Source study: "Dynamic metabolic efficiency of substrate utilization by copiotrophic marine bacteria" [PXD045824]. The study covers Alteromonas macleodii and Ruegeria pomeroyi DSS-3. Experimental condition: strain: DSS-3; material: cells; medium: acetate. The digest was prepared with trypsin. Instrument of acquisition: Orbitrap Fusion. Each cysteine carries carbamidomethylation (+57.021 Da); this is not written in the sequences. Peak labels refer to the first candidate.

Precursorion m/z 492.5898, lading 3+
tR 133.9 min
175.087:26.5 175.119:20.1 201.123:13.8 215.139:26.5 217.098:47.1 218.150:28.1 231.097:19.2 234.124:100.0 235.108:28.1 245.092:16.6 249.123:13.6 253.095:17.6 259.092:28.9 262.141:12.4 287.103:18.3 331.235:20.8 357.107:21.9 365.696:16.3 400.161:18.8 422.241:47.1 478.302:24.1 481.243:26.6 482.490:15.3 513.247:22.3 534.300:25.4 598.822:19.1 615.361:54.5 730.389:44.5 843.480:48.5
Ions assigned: y2 = 218.150, y3 = 331.235, y4 = 478.302, y5 = 615.361, y6 = 730.389, y6++ = 365.696, y7 = 843.480, y7++ = 422.241, y2-NH3 = 201.123, y9-H2O++ = 534.300, y10-H2O++ = 598.822, b2-NH3 = 245.092, a2 = 234.124, internal EE-CO = 231.097, internal DH = 253.095, internal EE = 259.092, internal DHF = 400.161, internal IDHF = 513.247
Likeliest peptide: NFEEIIDHFLAK
Confidence: near certain, 99%
Mods: none
Precursor mass error: +1.3 ppm
Bonds covered: 6 of 11
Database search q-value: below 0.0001
Protein: Xylose isomerase (xylA, Q5LV46)
Stretches of unproven order: N1-I5, A11-K12